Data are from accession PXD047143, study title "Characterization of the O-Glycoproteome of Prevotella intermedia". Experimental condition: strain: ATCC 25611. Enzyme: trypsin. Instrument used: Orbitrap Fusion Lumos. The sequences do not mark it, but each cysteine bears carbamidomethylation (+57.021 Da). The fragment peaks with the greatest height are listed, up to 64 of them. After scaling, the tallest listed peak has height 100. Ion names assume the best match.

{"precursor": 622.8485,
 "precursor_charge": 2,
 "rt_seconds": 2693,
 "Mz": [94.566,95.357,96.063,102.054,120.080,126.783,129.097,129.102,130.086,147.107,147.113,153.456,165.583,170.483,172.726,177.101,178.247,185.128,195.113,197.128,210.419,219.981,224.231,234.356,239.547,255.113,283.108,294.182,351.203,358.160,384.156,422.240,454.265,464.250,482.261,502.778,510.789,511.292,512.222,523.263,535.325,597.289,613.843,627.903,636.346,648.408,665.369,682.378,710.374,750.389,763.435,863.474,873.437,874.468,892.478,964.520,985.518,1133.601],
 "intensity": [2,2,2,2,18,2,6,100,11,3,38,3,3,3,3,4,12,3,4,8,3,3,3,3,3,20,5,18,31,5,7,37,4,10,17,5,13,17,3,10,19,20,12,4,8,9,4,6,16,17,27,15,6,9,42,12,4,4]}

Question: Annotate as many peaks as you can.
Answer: 147.113 = y1, 294.182 = y2, 351.203 = y3, 422.240 = y4, 535.325 = y5, 648.408 = y6, 763.435 = y7, 892.478 = y8, 510.789 = y9++, 482.261 = b4, 597.289 = b5, 710.374 = b6, 129.102 = y1-H2O, 130.086 = y1-NH3, 874.468 = y8-H2O, 464.250 = b4-H2O, 197.128 = a2, 454.265 = a4, 682.378 = a6, 613.843 = parent-H2O++, 185.128 = int(LA), 358.160 = int(EDI), 102.054 = immonium E, 120.080 = immonium F, 511.292 = y9++ isotope

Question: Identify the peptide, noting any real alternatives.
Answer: [Gln->pyro-Glu]-QLKEDILAGFK (99%)

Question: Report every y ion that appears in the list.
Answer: y1, y2, y3, y4, y5, y6, y7, y8 and y9.

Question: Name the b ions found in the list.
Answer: b4, b5 and b6.